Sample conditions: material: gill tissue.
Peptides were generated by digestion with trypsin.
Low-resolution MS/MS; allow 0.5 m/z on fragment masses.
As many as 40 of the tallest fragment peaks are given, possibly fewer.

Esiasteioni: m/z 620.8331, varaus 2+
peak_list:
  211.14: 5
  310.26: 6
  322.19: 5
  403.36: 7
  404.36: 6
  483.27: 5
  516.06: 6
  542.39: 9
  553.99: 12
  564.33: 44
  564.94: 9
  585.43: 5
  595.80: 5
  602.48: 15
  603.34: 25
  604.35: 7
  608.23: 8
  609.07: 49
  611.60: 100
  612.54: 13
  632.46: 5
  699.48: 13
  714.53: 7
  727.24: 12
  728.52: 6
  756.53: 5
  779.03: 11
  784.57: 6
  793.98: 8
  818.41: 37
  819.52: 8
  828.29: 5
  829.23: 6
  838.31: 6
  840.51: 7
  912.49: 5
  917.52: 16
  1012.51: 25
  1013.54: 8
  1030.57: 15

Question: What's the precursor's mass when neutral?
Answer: In daltons, 1239.652, from (m/z − 1.00728) × 2.

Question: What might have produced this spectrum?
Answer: {"IPLVGENDIDR": 0.99}

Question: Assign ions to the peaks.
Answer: 611.60 = precursor-H2O^2+, 564.33 = y10^2+, 818.41 = y7, 1012.51 = y9-H2O, 917.52 = y8, 1030.57 = y9, 819.52 = y7 iso1, 403.36 = y3, 632.46 = y5, 211.14 = b2

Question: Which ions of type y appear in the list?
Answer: y3, y5, y7, y8, y9 and y10.

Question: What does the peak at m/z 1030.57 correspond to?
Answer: Ion: y9. m/z: 1030.57. Corresponds to the last 9 residues (LVGENDIDR), charge 1+.

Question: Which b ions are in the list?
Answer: b2.